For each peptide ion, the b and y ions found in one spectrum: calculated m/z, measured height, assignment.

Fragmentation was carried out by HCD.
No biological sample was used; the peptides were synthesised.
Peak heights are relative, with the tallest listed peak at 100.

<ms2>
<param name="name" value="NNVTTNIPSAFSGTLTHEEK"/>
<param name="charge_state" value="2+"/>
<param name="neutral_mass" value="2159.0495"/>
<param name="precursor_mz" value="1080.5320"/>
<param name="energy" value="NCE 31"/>
<Mz>229.0931 328.1616 429.2092 530.2569 542.2569 643.3046 644.2998 702.3437 756.3887 757.3839 857.4363 914.4578 1001.4898 1148.5582 1306.6273 1403.6802 1404.6754 1516.7642 1517.7594 1630.8071</Mz>
<relInt>49 38 16 2 15 15 14 7 5 35 3 7 11 9 5 100 86 5 3 5</relInt>
<ion>"b2" "b3" "b4" "b5" "y4" "y5" "b6" "y13^2+" "y6" "b7" "y7" "y8" "y9" "y10" "y12" "y13" "b14" "y14" "b15" "y15"</ion>
</ms2>

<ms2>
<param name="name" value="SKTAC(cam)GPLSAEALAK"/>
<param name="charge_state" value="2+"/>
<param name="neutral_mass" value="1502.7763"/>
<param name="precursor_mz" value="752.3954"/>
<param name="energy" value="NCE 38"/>
<Mz>147.1128 216.1343 218.1499 317.1819 331.2340 388.2191 402.2711 450.2635 451.7237 487.2422 531.3137 548.2497 551.7635 558.7896 587.2820 602.3508 605.2712 679.3427 689.3828 708.8794 802.4669 815.4080 899.5197 902.4400 956.5411 973.4772 1102.5198 1116.5718 1173.5569 1187.6089 1286.6409 1288.6566</Mz>
<relInt>56 100 80 37 24 20 39 6 5 4 22 11 5 3 4 24 5 3 37 5 6 8 27 8 47 14 10 27 19 20 3 17</relInt>
<ion>"y1" "b2" "y2" "b3" "y3" "b4" "y4" "y9^2+" "b9^2+" "b10^2+" "y5" "b5" "b11^2+" "y11^2+" "b12^2+" "y6" "b6" "b14^2+" "y7" "y14^2+" "y8" "b8" "y9" "b9" "y10" "b10" "b11" "y11" "b12" "y12" "b13" "y13"</ion>
</ms2>

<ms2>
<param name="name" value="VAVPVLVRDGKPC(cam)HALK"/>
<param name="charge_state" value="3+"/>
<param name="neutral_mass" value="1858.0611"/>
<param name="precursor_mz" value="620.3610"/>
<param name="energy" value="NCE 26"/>
<Mz>147.1128 171.1128 260.1969 270.1812 455.7500 640.8483 697.3903 725.3763 746.9245 795.4509 844.9850 880.5036 949.5829</Mz>
<relInt>5 20 1 7 2 1 5 4 4 100 12 10 1</relInt>
<ion>"y1" "b2" "y2" "b3" "y8^2+" "y11^2+" "y12^2+" "y6" "y13^2+" "y14^2+" "y15^2+" "y16^2+" "b9"</ion>
</ms2>

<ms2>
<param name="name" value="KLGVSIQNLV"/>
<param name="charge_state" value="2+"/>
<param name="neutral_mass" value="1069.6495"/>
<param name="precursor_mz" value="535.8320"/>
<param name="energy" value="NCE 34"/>
<Mz>118.0863 231.1703 242.1863 299.2078 363.7291 398.2762 420.7505 477.2926 485.3082 598.3923 726.4509 840.4938 953.5778</Mz>
<relInt>17 18 6 2 10 16 13 6 17 37 42 100 11</relInt>
<ion>"y1" "y2" "b2" "b3" "b7^2+" "b4" "b8^2+" "b9^2+" "b5" "b6" "b7" "b8" "b9"</ion>
</ms2>

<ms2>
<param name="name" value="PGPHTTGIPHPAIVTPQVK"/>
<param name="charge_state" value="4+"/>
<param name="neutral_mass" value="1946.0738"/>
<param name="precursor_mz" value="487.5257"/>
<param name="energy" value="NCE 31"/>
<Mz>147.1128 155.0815 195.1002 236.1499 245.6241 246.1812 332.5068 364.8577 381.2007 388.5367 389.1932 426.2314 429.7271 471.2926 476.7949 498.2565 572.3402 582.3015 593.8508 617.3476 638.8435 648.3100 671.4086 678.9036 688.3777 729.4274 738.9016 761.3940 779.9512 784.4927 855.5298 858.4468 952.5826</Mz>
<relInt>51 24 12 11 18 26 12 7 15 41 28 15 15 100 86 58 59 43 24 26 82 22 42 25 23 16 11 59 9 68 34 15 58</relInt>
<ion>"y1" "b2" "b4^2+" "y4^2+" "b5^2+" "y2" "b10^3+" "b11^3+" "b8^2+" "b12^3+" "b4" "b13^3+" "b9^2+" "y4" "y9^2+" "b10^2+" "y5" "b12^2+" "y11^2+" "y18^3+" "b13^2+" "b7" "y6" "y13^2+" "b14^2+" "y14^2+" "b15^2+" "b8" "y15^2+" "y7" "y8" "b9" "y9"</ion>
</ms2>

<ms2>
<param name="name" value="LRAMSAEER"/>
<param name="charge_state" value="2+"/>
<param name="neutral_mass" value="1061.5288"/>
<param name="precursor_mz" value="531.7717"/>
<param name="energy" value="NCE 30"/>
<Mz>175.1190 270.1924 304.1616 361.6605 472.2701 475.2296 504.2412 559.3021 591.2733 630.3392 722.3138 759.3818 793.3509 888.4244</Mz>
<relInt>46 12 100 1 5 6 5 5 13 10 16 93 52 31</relInt>
<ion>"y1" "b2" "y2" "y6^2+" "b4" "y8^2+" "y4" "b5" "y5" "b6" "y6" "b7" "y7" "b8"</ion>
</ms2>

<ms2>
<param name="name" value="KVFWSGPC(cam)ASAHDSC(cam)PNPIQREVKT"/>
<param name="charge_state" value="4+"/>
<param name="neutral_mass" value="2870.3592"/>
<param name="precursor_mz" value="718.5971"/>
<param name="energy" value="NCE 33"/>
<Mz>120.0655 228.1707 248.1605 362.2085 375.2391 401.7159 437.2613 481.7313 485.7876 517.2498 560.7659 560.9423 561.3184 591.3355 632.3726 648.3504 664.8138 671.3508 705.3719 714.8668 722.3273 723.0055 742.0126 760.4312 765.8433 771.0233 772.3803 833.0497 840.9097 842.3865 845.8587 873.5153 875.4093 876.4283 882.0726 919.9443 951.4065 955.4629 970.5680 1035.4781 1084.0046 1112.5153 1120.5043 1120.5244 1156.0314 1181.6637 1191.5615 1249.0710</Mz>
<relInt>43 62 51 6 41 2 3 4 55 6 4 11 20 23 12 18 10 4 37 20 28 16 16 76 28 17 16 10 31 19 93 22 13 23 6 18 48 11 100 7 18 27 7 7 60 16 8 9</relInt>
<ion>"y1" "b2" "y2" "y9^3+" "b3" "b7^2+" "y7^2+" "b8^2+" "y8^2+" "b9^2+" "b10^2+" "y14^3+" "b4" "y10^2+" "y5" "b5" "b12^2+" "y11^2+" "b6" "y12^2+" "b13^2+" "y19^3+" "y20^3+" "y6" "b14^2+" "y21^3+" "y13^2+" "y22^3+" "y14^2+" "b22^3+" "b15^2+" "y7" "b23^3+" "y15^2+" "y23^3+" "y16^2+" "b17^2+" "y17^2+" "y8" "y18^2+" "y19^2+" "y20^2+" "b20^2+" "b10" "y21^2+" "y10" "b11" "y22^2+"</ion>
</ms2>

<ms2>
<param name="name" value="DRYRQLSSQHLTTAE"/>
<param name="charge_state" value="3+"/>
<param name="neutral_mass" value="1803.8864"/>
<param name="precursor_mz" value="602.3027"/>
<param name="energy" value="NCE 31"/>
<Mz>148.0604 219.0975 296.1535 320.1452 360.1828 400.2009 416.7249 421.1929 443.7169 460.2408 503.7569 534.2770 567.7861 591.2997 636.3156 685.8548 692.8577 743.3815 767.3864 793.9053 799.3945 829.4239 886.4265</Mz>
<relInt>37 28 2 10 1 2 1 8 7 1 2 2 36 1 100 1 45 21 1 10 2 9 3</relInt>
<ion>"y1" "y2" "b4^2+" "y3" "b5^2+" "y7^2+" "b6^2+" "y4" "y8^2+" "b7^2+" "b8^2+" "y5" "b9^2+" "b4" "b10^2+" "y12^2+" "b11^2+" "b12^2+" "y13^2+" "b13^2+" "y7" "b14^2+" "y8"</ion>
</ms2>

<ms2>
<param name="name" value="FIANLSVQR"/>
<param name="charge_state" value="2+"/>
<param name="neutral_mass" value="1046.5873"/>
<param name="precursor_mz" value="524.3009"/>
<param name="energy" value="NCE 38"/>
<Mz>175.1190 245.1426 261.1598 301.6847 303.1775 332.1969 358.7061 402.2459 446.2398 489.2780 559.3239 602.3621 716.4050 745.4243 787.4421 900.5261</Mz>
<relInt>16 1 25 1 6 3 1 9 2 32 1 14 25 1 100 5</relInt>
<ion>"y1" "y4^2+" "b2" "y5^2+" "y2" "b3" "y6^2+" "y3" "b4" "y4" "b5" "y5" "y6" "b7" "y7" "y8"</ion>
</ms2>

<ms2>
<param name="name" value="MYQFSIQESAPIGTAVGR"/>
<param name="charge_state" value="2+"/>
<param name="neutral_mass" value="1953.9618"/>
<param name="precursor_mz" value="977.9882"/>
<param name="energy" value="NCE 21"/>
<Mz>175.1190 232.1404 331.2088 402.2459 423.1697 560.3151 570.2381 657.2701 766.9070 770.4519 830.9363 841.4890 898.4128 928.5211 1027.4553 1057.5636 1114.4874 1185.6222 1298.7063 1385.7383 1395.6613 1532.8068 1723.8359</Mz>
<relInt>4 23 9 14 30 29 17 11 5 100 16 27 12 42 17 38 13 78 23 29 7 17 7</relInt>
<ion>"y1" "y2" "y3" "y4" "b3" "y6" "b4" "b5" "y15^2+" "y8" "y16^2+" "y9" "b7" "y10" "b8" "y11" "b9" "y12" "y13" "y14" "b12" "y15" "b16"</ion>
</ms2>

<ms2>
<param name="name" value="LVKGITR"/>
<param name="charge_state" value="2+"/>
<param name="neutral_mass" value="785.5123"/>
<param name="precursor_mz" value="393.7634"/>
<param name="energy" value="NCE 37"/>
<Mz>175.1190 287.6872 389.2507 446.2722 574.3671 673.4355</Mz>
<relInt>27 15 6 94 100 19</relInt>
<ion>"y1" "y5^2+" "y3" "y4" "y5" "y6"</ion>
</ms2>

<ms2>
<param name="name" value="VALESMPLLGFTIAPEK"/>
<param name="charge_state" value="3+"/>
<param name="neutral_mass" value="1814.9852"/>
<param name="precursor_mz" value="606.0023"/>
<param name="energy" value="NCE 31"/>
<Mz>147.1128 171.1128 187.1077 276.1554 284.1969 373.2082 413.2395 444.2453 500.2715 557.3293 593.3475 631.3120 658.3770 728.3647 805.4454 823.4471 841.4488 862.4669 975.5510 1185.6877</Mz>
<relInt>51 57 4 9 17 100 9 68 10 15 12 43 11 10 12 8 8 40 20 9</relInt>
<ion>"y1" "b2" "y3^2+" "y2" "b3" "y3" "b4" "y4" "b5" "y5" "y11^2+" "b6" "y6" "b7" "y7" "y15^2+" "b8" "y8" "y9" "y11"</ion>
</ms2>